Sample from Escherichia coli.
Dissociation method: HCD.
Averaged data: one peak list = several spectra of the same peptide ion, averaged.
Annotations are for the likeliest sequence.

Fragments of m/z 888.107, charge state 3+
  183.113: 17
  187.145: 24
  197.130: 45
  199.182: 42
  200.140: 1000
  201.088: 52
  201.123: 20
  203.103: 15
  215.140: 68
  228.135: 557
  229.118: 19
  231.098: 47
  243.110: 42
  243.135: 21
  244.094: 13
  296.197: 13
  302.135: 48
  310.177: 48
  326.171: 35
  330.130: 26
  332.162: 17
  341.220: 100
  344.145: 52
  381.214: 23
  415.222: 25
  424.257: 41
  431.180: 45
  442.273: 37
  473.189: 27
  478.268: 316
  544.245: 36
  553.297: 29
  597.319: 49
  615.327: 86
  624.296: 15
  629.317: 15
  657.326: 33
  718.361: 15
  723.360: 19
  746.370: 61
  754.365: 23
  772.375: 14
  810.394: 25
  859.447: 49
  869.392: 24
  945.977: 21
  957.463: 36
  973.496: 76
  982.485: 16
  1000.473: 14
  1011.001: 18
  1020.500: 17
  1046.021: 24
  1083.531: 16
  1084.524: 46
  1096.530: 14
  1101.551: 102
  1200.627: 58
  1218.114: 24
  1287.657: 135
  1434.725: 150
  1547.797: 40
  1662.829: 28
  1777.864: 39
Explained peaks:
ion	m/z
y2	310.177
y3	381.214
y4	478.268
y5	615.327
y6	746.370
y7	859.447
y8	973.496
y9	1101.551
y10	1200.627
y11	1287.657
y12	1434.725
y13	1547.797
y14	1662.829
y15	1777.864
y16^2	945.977
y18^2	1046.021
b2	229.118
b7	772.375
b9	1000.473
y9-NH3	1084.524
b7-H2O	754.365
b9-H2O	982.485
a2	201.123
internal TEA	302.135
internal EAE	330.130
internal PAY	332.162
internal LDD	344.145
internal LTEA	415.222
internal TEAE	431.180
internal ELDD	473.189
Suggested sequence: [+58.0055]-GLLTEAELDDIFSVQNLMHPAYK [0.99]
Modified residues: carboxymethylation on the N-terminus
Elemental formula: C119H184N28O39S
Monoisotopic mass: 2661.2996 Da
Share of listed intensity explained: 39%
Cleavages seen: 17 of 22
Protein match: Aspartate ammonia-lyase (aspA, P0AC38)
Position in protein: 446-468
Protein's organism: Escherichia coli
Residues the ladder does not order: G1-L2, L3-E5, A6-E7, Y22-K23